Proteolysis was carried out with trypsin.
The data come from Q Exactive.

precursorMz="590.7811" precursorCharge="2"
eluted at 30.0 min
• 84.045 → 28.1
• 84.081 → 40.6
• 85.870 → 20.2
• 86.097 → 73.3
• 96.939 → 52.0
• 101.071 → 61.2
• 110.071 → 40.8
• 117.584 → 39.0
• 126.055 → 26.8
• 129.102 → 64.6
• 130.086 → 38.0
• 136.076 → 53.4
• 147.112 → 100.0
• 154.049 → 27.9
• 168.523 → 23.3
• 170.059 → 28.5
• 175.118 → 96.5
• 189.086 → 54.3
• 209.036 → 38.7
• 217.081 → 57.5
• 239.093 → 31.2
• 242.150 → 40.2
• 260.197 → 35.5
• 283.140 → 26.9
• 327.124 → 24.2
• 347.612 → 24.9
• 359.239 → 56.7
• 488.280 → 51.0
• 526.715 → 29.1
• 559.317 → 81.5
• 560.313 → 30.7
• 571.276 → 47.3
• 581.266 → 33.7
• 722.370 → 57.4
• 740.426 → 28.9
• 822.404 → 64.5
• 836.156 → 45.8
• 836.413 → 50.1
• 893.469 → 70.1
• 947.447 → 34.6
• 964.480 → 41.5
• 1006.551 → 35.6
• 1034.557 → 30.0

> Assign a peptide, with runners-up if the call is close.
SEQNYAEAIR - very strong

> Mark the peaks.
y1 = 175.118, y3 = 359.239, y4 = 488.280, y5 = 559.317, y7 = 836.413, y8 = 964.480, b2 = 217.081, y8-NH3 = 947.447, b3-H2O = 327.124, a2 = 189.086, immonium E-H2O = 84.045, immonium L/I = 86.097, immonium Q = 101.071, immonium Y = 136.076

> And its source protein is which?
Uncharacterized protein (NITMOv2_0971, A0A0K2G8Y3), residues 132 to 141.

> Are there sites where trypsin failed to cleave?
Count: 0.

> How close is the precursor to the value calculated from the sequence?
Against the calculated m/z of 590.7833, the error is -3.7 ppm.

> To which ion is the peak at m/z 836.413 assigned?
m/z: 836.413 | Ion: y7 | Description: the last 7 residues (NYAEAIR), charge 1+